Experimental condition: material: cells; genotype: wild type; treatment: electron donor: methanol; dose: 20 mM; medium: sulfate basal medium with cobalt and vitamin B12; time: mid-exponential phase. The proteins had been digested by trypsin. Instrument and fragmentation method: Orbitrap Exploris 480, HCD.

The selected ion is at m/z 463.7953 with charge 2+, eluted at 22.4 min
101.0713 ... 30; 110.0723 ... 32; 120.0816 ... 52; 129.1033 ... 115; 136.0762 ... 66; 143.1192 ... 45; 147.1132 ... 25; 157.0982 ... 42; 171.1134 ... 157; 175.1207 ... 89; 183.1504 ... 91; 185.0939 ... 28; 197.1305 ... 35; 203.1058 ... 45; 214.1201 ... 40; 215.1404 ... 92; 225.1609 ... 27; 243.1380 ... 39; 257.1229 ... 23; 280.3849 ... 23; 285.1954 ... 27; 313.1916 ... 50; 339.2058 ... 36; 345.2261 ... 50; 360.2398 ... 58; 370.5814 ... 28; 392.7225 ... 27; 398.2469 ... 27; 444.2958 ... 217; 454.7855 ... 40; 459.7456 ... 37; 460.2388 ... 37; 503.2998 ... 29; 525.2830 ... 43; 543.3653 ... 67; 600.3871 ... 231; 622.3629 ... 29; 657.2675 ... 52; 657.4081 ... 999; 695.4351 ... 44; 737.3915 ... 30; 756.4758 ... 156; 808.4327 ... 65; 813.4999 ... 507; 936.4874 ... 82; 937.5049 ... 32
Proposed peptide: LGVGGVVVAR
Match probability: 99%
Competing matches: none in contention
Molecular formula: C41H75N13O11 | Mass error: +5.5 ppm | Share of listed intensity explained: 68% | Cleavages seen: 8 of 9 | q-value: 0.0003 | Precursor neutral mass: 925.576 Da | Residues whose order the peaks leave open: V8-A9
What each peak is: 129.10 GV-CO internal | 143.12 a2 | 157.10 GV internal | 171.11 b2 | 175.12 y1 | 214.12 GVG internal | 313.19 VGGV internal | 345.23 y3 | 444.30 y4 | 454.79 prec-H2O++ | 543.37 y5 | 600.39 y6 | 657.41 y7 | 756.48 y8 | 813.50 y9